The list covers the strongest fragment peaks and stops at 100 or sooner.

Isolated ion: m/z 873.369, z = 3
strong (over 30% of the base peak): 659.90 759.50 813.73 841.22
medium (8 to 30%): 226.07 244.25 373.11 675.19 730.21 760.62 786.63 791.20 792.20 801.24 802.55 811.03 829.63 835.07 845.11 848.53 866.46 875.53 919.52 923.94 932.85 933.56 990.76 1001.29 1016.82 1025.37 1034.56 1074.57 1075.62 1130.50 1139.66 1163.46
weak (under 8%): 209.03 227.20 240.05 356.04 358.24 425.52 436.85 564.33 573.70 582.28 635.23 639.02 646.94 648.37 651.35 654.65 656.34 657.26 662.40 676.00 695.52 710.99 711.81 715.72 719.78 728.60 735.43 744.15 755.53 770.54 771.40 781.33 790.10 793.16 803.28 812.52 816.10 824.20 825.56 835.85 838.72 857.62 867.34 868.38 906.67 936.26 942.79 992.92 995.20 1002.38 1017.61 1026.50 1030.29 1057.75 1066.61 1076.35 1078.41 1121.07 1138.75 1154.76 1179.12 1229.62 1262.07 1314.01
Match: DKEVS[Phospho]DDEAEEKEDKEEEKEK
Reliability: very high
Other possibilities: -
PTMs: phosphorylation on S5
Matched intensity: 19%
Precursor neutral mass: 2617.085 Da
Matched peaks:
226.07	b2-H2O
244.25	b2
373.11	b3
656.34	b6-H3PO4
662.40	y5
744.15	b13-H3PO4^2+
771.40	b7-H3PO4
791.20	y6
801.24	b14-H3PO4^2+
811.03	y13^2+
835.07	y20^3+
866.46	y14-H2O^2+
875.53	y14^2+
919.52	y7
923.94	y15-H2O^2+
932.85	y15^2+
990.76	y16^2+
1034.56	y8
1163.46	y9
1229.62	b11-H3PO4

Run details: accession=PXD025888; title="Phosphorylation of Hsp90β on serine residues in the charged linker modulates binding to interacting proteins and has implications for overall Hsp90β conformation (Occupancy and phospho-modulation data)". The sample originates from Homo sapiens. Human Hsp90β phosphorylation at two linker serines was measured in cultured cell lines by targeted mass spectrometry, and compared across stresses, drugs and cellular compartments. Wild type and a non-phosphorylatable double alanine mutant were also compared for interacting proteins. The mass spectrometer used for acquisition was Orbitrap Fusion. Fragment tolerance: 0.5 m/z.